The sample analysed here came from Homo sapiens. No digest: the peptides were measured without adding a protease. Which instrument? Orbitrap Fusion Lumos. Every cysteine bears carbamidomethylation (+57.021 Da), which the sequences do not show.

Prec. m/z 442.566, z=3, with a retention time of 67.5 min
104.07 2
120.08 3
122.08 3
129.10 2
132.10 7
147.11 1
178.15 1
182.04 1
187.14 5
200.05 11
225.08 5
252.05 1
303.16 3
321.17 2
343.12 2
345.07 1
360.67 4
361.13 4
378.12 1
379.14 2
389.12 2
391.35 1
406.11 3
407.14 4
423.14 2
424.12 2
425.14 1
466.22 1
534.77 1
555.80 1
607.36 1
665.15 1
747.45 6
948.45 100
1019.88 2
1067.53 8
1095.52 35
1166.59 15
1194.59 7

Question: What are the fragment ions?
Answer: 948.45 b(7) | 1095.52 b(8) | 1166.59 a(9) | 1067.53 a(8) | 132.10 y(1) | 1194.59 b(9) | 360.67 b(5)(2+) | 120.08 imm F | 303.16 b(4)(2+) | 466.22 b(7)-NH3(2+)

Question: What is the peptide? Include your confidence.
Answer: RYREDLDFVL, probability 0.98

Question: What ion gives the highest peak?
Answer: Ion b(7) is the peak at m/z 948.45: the first 7 residues (RYREDLD), charge 1+.

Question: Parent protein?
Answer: Multidrug resistance-associated protein 1 (ABCC1, P33527), residues 1301 to 1310.

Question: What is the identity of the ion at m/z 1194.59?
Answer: That's b(9) at m/z 1194.59, in other words the first 9 residues (RYREDLDFV), charge 1+.

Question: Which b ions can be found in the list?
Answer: b4, b5, b7, b8 and b9.